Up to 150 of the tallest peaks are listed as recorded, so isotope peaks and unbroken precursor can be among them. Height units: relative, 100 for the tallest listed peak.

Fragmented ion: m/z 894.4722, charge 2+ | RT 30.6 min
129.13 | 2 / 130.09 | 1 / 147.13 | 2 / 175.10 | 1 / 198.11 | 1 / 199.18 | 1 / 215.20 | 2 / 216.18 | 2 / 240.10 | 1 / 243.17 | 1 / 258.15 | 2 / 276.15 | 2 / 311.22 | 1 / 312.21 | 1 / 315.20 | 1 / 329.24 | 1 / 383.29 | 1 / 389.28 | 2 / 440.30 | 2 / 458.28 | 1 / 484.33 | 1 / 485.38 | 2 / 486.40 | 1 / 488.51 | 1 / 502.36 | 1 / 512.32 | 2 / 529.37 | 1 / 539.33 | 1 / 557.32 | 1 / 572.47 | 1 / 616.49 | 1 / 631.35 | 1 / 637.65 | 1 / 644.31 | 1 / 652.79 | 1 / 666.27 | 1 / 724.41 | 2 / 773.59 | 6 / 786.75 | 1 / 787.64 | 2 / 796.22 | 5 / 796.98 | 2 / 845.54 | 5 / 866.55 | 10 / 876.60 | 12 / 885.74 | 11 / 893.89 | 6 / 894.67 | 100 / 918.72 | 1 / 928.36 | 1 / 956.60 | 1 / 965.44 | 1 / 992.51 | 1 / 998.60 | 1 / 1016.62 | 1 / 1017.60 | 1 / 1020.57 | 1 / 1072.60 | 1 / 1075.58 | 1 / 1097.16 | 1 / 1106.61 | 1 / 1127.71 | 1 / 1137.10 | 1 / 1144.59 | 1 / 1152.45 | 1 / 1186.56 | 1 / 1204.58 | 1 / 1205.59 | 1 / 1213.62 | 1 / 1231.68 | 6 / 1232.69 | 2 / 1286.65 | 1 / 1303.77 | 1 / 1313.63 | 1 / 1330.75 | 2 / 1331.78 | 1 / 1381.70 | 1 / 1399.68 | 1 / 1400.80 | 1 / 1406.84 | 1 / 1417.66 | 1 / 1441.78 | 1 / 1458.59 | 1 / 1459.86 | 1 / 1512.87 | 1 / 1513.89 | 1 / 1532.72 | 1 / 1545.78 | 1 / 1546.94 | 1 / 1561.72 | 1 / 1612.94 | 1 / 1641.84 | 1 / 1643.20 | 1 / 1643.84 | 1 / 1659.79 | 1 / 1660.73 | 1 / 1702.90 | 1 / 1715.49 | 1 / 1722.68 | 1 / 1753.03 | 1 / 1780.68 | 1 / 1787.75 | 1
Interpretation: ELSQVSQEQKELLEK (confident, 99%)
Mods: none
Chemical formula: C76H130N20O29
Calculated monoisotopic mass: 1786.9313 Da
Matched intensity: 27%
Bonds covered: 10 of 14
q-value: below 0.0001
Source protein: Cingulin-like protein 1 (Cgnl1, Q6AW69)
Taxon: Mus musculus
Precursor neutral mass: 1786.930 Da
Order not shown by the fragments: E1-L2, S3-Q4, E8-K10
Fragment matches:
y_1	147.13
y_2	276.15
y_3	389.28
y_4	502.36
y_5	631.35
y_8	1016.62
y_9	1144.59
y_10	1231.68
y_11	1330.75
y_13^2	773.59
b_2	243.17
b_4	458.28
b_5	557.32
b_6	644.31
b_11	1286.65
b_12	1399.68
b_13	1512.87
y_1-18	129.13
y_2-18	258.15
y_4-18	484.33
y_4-17	485.38
y_8-18	998.60
y_9-17	1127.71
y_10-18	1213.62
y_11-17	1313.63
b_3-18	312.21
b_4-18	440.30
b_5-18	539.33
b_12-18	1381.70
a_2	215.20
a_5	529.37
p-18^2	885.74
y_4-17 isotope	486.40
y_8 isotope	1017.60
y_10 isotope	1232.69
y_11 isotope	1331.78
b_12 isotope	1400.80
b_13 isotope	1513.89

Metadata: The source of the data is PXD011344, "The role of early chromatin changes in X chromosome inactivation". The sample originates from Mus musculus. The protease here was trypsin. Fragmentation was carried out by HCD, with Orbitrap Fusion as the instrument. Low-resolution MS/MS; allow 0.5 m/z on fragment masses.